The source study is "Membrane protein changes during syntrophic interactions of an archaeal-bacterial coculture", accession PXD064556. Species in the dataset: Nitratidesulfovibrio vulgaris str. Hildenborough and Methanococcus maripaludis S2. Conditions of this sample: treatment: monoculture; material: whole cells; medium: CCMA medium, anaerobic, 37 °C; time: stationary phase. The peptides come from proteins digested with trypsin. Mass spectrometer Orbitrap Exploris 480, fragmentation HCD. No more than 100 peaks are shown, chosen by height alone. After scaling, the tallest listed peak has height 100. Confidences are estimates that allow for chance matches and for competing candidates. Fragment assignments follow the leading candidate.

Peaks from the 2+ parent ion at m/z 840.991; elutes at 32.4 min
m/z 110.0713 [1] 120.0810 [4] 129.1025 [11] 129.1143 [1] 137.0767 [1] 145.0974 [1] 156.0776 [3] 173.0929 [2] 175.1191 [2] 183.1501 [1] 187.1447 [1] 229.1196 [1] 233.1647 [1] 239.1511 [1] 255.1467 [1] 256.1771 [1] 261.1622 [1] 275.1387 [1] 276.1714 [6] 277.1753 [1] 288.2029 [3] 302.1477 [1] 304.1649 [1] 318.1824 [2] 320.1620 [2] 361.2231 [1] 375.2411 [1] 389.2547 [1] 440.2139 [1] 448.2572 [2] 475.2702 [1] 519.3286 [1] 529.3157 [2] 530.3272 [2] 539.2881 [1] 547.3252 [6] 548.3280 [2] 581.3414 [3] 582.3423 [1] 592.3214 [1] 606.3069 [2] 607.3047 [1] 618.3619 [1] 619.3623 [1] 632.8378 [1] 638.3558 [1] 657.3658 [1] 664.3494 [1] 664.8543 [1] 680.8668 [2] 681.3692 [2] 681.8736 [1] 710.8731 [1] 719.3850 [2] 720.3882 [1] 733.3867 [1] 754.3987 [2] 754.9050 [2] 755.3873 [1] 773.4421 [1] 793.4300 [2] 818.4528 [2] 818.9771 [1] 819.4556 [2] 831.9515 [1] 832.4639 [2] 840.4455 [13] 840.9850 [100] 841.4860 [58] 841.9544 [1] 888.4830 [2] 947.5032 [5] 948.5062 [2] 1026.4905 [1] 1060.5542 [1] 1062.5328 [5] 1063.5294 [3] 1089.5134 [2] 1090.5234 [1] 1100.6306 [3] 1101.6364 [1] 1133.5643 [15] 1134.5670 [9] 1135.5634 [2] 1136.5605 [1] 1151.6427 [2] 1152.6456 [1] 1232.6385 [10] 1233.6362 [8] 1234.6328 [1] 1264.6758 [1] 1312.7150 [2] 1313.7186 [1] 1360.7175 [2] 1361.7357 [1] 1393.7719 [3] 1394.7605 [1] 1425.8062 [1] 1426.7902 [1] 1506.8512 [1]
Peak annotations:
y(1) +R: 175.1191
y(2) +L: 288.2029
y(4) +IE: 530.3272
y(9): 1100.6306
y(11) +PD: 1312.7150
y(12) +I: 1425.8062
b(2) +VR: 256.1771
b(5) +IPD: 581.3414
b(10): 1151.6427
b(12) +IE: 1393.7719
b(13) +L: 1506.8512
b(2)-NH3: 239.1511
parent++: 840.9850
immonium R: 129.1143
b(5) M+1: 582.3423
parent++ M+1: 841.4860
y(9) M+1: 1101.6364
b(10) M+1: 1152.6456
y(11) M+1: 1313.7186
Match: VRIPDTVQIEIELR
How sure: 90%
Modifications: none
Theoretical neutral mass: 1679.9570 Da
Backbone bonds with an ion: 6 of 13
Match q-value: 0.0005
Protein match: Small ribosomal subunit protein uS10 (rps10, Q6LXI0)
Position in protein: 88-101
Protein's organism: Methanococcus maripaludis
Order taken from the database: V1-R2, P4-D5, T6-E10, I11-E12
Likely also present: TAFKVADEVLMNSVR (2+), giving b(2) 173.0929, b(3) 320.1620, b(4) 448.2572, b(5) 547.3252, y(5) 606.3069, b(6) 618.3619, y(6) 719.3850, b(7) 733.3867, y(7) 818.4528, y(8) 947.5032, y(9) 1062.5328, y(10) 1133.5643, y(11) 1232.6385